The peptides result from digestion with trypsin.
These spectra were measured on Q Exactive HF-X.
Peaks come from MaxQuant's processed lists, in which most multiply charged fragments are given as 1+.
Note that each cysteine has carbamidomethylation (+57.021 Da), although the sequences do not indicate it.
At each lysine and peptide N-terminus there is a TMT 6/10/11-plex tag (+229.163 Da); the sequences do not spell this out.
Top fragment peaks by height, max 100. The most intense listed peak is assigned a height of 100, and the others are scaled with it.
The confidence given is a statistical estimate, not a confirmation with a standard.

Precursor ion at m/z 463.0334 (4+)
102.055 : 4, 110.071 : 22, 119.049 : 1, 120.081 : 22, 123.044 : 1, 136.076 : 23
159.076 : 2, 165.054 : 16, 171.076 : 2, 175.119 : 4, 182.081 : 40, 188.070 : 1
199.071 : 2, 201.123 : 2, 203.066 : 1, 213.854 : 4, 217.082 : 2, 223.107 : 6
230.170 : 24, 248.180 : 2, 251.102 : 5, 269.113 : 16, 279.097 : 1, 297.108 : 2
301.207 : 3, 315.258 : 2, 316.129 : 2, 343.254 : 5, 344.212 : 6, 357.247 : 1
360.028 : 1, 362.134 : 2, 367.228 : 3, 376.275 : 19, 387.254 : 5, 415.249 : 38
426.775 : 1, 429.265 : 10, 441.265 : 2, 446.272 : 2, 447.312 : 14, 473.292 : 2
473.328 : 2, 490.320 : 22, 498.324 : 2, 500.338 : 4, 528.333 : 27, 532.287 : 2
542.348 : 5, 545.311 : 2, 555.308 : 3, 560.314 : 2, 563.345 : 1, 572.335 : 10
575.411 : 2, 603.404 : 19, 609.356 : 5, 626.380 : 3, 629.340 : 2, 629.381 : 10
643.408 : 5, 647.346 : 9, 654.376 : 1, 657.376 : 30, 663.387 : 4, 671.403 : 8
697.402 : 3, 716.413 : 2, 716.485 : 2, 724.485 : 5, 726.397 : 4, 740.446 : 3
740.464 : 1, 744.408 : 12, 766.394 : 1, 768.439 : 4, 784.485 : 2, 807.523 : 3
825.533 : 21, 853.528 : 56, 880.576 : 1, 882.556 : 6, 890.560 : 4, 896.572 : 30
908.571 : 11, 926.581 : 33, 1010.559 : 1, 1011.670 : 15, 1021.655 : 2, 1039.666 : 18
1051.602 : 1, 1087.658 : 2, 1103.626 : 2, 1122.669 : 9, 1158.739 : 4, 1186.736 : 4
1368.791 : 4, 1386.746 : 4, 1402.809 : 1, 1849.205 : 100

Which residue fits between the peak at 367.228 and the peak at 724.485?
Gap of 357.257 observed, consistent with residue mass 357.258 for lysine (K) with a TMT 6/10/11-plex tag.

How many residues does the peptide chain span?
It has 10 residues.

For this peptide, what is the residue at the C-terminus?
It is lysine (K).

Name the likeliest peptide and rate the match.
* HKTTIFTDAK 0.99

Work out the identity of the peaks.
110.071  immonium H
120.081  immonium F
230.170  tag ion
367.228  b1+
376.275  y1+
447.312  y2+
545.311  y3-NH3+
663.387  y4+
724.485  b2+
807.523  b3-H2O+
825.533  b3+
908.571  b4-H2O+
926.581  b4+
1011.670  a5+
1021.655  b5-H2O+
1039.666  b5+
1158.739  a6+
1186.736  b6+
1402.809  b8+

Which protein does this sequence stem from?
Elongin-B (ELOB, Q15370), residues 10 to 19.

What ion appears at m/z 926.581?
The peak at m/z 926.581 belongs to b4+, i.e. the first 4 residues (HKTT), charge 1+.